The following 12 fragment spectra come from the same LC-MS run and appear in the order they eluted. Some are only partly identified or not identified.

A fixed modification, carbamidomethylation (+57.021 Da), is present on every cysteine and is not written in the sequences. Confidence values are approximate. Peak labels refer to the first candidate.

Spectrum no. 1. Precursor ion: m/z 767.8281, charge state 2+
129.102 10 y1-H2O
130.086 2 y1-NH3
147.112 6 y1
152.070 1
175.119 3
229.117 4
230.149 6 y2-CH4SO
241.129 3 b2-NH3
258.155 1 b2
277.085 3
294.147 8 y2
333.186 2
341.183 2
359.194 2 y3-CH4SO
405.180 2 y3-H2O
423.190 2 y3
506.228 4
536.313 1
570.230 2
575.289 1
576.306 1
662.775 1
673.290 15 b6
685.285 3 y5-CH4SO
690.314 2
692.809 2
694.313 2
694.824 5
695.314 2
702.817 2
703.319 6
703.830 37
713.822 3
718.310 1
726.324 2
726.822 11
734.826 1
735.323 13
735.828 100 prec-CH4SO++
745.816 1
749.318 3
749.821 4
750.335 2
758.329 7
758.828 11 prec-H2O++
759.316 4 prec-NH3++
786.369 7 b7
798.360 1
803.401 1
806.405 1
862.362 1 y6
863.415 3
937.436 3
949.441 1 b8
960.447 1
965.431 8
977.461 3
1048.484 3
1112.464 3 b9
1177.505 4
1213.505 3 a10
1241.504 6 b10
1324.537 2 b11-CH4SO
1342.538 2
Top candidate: TREGNDLYM(+31.99)EM(+15.99)K
Confidence: good
Next best: none
Monoisotopic mass: 1533.6439 Da | Error: -1.5 ppm | Protein: ATP synthase subunit beta, chloroplastic (atpB, P06284)

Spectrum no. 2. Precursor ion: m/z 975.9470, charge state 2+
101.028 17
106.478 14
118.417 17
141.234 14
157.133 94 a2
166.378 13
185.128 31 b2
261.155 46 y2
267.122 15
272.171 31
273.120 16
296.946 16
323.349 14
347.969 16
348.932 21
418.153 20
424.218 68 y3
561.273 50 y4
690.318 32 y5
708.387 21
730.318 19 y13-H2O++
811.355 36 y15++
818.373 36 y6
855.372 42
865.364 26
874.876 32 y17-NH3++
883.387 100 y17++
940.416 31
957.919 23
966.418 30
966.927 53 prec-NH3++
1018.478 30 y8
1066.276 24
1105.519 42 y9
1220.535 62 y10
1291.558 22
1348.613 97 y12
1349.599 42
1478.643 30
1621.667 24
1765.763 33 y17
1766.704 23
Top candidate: AIGSGSEGADSSLQEHYNK at M+1
Confidence: firm
Next best: none
Monoisotopic mass: 1948.8763 Da

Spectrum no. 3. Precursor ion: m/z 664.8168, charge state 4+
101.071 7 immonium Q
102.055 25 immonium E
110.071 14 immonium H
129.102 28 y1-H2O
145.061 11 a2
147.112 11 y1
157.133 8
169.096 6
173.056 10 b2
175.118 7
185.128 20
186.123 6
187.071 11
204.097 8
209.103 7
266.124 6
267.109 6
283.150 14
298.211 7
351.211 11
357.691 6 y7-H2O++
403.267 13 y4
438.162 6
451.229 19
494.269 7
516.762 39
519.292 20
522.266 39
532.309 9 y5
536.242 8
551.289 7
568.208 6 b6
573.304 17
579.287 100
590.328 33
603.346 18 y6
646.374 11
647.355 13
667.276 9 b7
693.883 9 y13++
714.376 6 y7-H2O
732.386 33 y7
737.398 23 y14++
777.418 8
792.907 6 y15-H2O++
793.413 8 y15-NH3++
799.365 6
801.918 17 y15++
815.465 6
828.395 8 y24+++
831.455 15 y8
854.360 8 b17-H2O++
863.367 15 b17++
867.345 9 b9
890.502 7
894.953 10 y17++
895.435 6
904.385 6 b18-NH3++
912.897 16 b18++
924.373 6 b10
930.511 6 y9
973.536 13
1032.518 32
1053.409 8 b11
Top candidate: DGSNGHVAEGEESAEKQVVEAEAGKK at M+1
Confidence: firm
Next best: none
Monoisotopic mass: 2654.2420 Da | Protein: Uncharacterized protein (Mp_1g07850, A0AAF6AMQ8)

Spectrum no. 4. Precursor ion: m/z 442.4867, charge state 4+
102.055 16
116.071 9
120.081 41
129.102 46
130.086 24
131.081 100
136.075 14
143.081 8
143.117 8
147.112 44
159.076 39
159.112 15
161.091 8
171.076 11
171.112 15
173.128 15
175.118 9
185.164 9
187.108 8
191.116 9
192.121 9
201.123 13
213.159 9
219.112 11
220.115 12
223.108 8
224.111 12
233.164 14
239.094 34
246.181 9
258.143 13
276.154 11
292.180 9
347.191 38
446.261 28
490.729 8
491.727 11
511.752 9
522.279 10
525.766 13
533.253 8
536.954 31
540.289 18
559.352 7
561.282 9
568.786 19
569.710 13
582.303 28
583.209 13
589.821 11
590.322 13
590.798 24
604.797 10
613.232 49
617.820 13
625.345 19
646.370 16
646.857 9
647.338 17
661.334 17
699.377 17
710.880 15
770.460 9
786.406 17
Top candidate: no reliable match

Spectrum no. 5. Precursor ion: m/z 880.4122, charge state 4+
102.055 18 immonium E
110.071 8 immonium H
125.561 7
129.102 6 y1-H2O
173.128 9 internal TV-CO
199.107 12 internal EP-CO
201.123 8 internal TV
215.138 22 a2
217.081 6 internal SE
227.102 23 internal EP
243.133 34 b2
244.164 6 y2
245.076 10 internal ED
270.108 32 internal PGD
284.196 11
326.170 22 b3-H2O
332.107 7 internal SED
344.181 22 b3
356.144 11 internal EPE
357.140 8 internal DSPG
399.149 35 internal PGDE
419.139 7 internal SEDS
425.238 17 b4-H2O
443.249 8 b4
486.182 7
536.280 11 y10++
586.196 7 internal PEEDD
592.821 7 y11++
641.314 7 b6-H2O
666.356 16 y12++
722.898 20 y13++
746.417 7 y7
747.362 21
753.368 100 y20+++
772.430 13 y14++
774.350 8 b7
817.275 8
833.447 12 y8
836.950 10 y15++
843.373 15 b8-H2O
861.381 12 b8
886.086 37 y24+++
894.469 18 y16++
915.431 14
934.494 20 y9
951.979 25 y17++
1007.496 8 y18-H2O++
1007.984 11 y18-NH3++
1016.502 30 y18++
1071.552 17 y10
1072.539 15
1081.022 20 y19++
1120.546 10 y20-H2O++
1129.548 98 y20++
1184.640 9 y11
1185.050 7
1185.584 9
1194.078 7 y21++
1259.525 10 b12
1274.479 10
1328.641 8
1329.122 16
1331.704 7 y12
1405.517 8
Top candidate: LETVSEDSPGDEPEEDDEVLFLHTSGTTSRPK at M+2
Confidence: firm
Next best: none
Monoisotopic mass: 3515.6064 Da | Protein: 2-hydroxyacyl-CoA lyase (AXG93_3114s1020, A0A176W849)

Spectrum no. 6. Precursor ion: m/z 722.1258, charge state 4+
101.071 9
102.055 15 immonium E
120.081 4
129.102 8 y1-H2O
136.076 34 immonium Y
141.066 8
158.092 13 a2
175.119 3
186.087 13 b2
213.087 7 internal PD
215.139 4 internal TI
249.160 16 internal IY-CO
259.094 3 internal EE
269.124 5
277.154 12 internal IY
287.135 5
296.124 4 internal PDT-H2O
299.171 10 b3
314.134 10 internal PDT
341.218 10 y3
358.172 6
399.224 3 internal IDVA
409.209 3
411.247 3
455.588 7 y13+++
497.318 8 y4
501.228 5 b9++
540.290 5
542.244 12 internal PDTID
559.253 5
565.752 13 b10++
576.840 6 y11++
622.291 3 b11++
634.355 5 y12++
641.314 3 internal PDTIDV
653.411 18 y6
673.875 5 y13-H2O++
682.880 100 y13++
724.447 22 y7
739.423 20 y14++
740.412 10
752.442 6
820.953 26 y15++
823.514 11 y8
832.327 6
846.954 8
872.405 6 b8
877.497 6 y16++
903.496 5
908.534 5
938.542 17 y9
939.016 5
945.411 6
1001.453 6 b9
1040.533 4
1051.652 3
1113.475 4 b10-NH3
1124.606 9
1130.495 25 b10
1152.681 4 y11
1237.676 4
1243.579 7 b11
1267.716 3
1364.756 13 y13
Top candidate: NALKNESDEEIYLPDTIDVAGVRPPK at M+2
Confidence: firm
Next best: none
Monoisotopic mass: 2882.4662 Da | Protein: Ras-related protein Rab7 (AXG93_115s1940, A0A176W704)

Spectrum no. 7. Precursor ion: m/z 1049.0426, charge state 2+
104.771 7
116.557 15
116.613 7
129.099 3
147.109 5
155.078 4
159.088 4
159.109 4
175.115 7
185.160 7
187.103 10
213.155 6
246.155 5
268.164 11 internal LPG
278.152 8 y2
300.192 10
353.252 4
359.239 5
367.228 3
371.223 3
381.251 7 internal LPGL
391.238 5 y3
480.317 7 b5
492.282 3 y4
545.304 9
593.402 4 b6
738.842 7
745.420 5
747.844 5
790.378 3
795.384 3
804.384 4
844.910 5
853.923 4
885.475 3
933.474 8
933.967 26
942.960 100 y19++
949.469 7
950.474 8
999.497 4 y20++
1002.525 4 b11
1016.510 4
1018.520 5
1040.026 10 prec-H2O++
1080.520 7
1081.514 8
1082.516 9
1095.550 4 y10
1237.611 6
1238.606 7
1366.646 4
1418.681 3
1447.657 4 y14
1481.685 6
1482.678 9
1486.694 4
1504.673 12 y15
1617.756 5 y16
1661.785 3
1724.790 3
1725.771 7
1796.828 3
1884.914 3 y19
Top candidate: VLPGLIGGSADLASSNMTLMK plus a sodium ion in place of a proton (+21.982 Da), site not determined
Confidence: good
Next best: none
Protein: transketolase (AXG93_3340s1130, A0A176VV86)

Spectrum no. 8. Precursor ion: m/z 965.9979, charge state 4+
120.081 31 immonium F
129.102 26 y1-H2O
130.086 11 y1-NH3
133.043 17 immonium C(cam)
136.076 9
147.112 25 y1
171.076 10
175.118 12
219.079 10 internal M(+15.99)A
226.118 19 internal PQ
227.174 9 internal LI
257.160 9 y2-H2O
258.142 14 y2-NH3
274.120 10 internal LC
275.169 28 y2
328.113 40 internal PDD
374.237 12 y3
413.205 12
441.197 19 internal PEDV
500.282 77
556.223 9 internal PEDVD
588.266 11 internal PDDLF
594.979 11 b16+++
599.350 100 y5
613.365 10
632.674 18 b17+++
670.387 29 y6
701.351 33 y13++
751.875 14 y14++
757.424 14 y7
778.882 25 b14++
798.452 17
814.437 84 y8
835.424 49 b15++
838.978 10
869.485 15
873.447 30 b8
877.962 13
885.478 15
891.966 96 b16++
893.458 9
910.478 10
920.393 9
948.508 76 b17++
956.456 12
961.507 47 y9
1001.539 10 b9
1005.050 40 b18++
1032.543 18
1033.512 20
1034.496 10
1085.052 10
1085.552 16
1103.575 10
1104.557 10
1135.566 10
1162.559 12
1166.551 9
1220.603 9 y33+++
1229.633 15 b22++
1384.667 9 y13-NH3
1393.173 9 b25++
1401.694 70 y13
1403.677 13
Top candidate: KALEM(+15.99)ANVKPEDVDLILLCTSTPDDLFGSAPQVQK at M+2
Confidence: firm
Next best: none
Monoisotopic mass: 3857.9431 Da | Protein: Uncharacterized protein (AXG93_685s1010, A0A176WGV0)

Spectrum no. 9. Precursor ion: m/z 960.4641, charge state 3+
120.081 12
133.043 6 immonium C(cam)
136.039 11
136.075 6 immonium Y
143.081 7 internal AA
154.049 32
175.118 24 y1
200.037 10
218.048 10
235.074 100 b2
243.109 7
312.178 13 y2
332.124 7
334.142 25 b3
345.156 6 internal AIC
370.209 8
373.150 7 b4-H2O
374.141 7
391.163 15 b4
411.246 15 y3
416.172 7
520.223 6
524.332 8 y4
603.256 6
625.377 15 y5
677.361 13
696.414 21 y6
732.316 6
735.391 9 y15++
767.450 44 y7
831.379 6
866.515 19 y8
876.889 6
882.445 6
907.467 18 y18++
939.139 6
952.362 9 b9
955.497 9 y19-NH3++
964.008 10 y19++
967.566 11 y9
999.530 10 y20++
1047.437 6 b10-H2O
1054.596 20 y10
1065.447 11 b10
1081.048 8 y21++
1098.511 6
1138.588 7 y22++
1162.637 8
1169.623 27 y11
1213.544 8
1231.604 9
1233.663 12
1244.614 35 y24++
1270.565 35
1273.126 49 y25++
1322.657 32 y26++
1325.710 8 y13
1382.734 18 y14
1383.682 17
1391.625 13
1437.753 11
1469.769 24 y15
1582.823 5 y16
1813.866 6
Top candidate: SM(+15.99)VGPDDYAICALSGGVDSTVAATIVHR at M+1
Confidence: firm
Next best: none
Monoisotopic mass: 2877.3637 Da | Protein: GMP synthase [glutamine-hydrolyzing] (AXG93_1200s1670, A0A176WLP6)

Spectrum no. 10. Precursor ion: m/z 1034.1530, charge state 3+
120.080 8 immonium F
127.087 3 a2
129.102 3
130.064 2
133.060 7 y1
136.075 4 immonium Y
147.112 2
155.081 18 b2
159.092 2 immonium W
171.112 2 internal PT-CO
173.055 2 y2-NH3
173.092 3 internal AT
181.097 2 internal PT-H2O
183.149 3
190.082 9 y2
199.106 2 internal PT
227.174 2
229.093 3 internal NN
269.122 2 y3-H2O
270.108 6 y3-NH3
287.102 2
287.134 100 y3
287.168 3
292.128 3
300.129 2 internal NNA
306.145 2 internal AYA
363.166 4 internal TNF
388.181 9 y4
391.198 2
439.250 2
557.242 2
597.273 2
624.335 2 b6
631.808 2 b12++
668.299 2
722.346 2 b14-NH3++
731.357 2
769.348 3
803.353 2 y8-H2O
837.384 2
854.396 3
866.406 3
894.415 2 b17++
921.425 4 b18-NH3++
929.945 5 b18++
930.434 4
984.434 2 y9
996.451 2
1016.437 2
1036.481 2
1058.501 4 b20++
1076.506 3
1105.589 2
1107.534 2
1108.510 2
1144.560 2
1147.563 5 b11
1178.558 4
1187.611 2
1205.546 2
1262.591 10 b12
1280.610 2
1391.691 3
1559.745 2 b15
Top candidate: GPIENLSDHLADPTVNNAWAYATNFTPGN at M+1
Confidence: good
Next best: none
Monoisotopic mass: 3098.4370 Da

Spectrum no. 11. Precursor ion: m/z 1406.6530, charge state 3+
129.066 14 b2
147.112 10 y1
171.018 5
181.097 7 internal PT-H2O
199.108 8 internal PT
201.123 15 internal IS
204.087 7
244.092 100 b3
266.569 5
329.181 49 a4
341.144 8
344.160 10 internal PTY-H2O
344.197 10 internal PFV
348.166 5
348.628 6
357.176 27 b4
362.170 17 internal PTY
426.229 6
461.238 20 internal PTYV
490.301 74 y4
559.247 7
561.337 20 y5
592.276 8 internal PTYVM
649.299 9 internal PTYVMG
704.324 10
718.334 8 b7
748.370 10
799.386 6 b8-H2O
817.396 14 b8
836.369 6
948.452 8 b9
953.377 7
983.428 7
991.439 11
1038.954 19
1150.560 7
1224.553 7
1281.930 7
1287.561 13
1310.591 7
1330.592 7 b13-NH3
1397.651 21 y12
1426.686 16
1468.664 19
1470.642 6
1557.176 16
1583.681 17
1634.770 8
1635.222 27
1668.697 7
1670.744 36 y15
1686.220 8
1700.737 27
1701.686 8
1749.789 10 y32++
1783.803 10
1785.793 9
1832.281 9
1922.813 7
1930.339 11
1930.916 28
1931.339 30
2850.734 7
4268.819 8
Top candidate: GADIPTYVMGVNEGDYSHEVANIISN(+0.98)ASCTTNCLAPFVK at M+2
Confidence: good
Next best: none
Monoisotopic mass: 4214.9235 Da | Protein: Glyceraldehyde-3-phosphate dehydrogenase (AXG93_812s1060, A0A176VZ06)

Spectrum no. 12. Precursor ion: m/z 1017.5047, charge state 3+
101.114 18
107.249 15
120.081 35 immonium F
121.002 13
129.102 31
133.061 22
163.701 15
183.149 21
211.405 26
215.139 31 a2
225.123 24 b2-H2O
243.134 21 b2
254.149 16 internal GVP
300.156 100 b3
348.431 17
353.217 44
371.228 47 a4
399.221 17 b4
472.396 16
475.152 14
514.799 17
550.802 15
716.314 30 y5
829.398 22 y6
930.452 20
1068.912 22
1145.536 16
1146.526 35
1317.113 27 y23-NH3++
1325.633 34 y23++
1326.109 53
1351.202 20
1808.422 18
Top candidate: ELGVPIVM(+15.99)HDYLTGGFTANTSLAFYCR at M+2
Confidence: speculative
Next best: ELGVPIVM(+15.99)HDYLTGGFTAN(+0.98)TSLAFYCR at M+1 (speculative)
Either deamidation, or the instrument picked a heavier isotope.

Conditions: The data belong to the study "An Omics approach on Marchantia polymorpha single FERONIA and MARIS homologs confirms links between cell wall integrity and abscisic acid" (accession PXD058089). This one is from Marchantia polymorpha. Sample details: run type: fraction series; material: thallus with rhizoids; pooled conditions: Tak-1, Tak-2, Mpfer-1, Mpmri-1; extract: strong cation exchange fractionation; fraction: SCX fraction 7. enzyme=trypsin. Instrument: Q Exactive Plus (fragmentation by HCD).